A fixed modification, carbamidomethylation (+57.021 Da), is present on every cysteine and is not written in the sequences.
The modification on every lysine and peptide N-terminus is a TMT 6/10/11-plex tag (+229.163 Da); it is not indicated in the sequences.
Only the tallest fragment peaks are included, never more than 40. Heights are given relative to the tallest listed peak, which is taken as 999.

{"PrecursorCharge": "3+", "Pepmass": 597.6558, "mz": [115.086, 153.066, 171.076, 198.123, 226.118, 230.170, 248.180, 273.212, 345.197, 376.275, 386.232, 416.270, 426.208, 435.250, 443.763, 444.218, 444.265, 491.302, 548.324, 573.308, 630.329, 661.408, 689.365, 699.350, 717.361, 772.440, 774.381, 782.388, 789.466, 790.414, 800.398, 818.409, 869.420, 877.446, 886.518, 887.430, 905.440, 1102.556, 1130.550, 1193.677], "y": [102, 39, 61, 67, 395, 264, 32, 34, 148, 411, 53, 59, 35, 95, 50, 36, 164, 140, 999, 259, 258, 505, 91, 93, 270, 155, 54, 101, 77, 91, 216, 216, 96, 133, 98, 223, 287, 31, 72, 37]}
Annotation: 376.275 [y1 +K], 491.302 [y2 +D], 548.324 [y3 +G], 661.408 [y4 +I], 789.466 [y5 +Q], 886.518 [y6 +P], 443.763 [y6++], 345.197 [b1 +D], 444.265 [b2 +V], 573.308 [b3 +E], 630.329 [b4 +G], 717.361 [b5 +S], 818.409 [b6 +T], 905.440 [b7 +S], 1130.550 [b9 +PQ], 772.440 [y5-NH3], 386.232 [y5-H2O++], 435.250 [y6-NH3++], 699.350 [b5-H2O], 800.398 [b6-H2O], 887.430 [b7-H2O], 416.270 [a2], 689.365 [a5], 790.414 [a6], 877.446 [a7], 1102.556 [a9], 198.123 [int PQ-CO], 226.118 [int PQ], 230.170 [cleaved tag]
Proposed sequence: DVEGSTSPQIGDK [0.99]
Elemental formula: C70[13C]8H129N17[15N]2O28; Theoretical neutral mass: 1789.9464 Da; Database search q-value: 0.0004; Protein match: Cold shock domain-containing protein E1 (Csde1, Q91W50); Position in protein: 476-488; Observed mass: 1789.946 Da

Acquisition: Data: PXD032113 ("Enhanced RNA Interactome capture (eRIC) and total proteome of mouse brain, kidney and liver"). The sample was sourced from Mus musculus. The sample: strain: C57BL/6J; genotype: wild type. Peptides were generated by digestion with trypsin. The mass spectrometer used for acquisition was Orbitrap Fusion Lumos.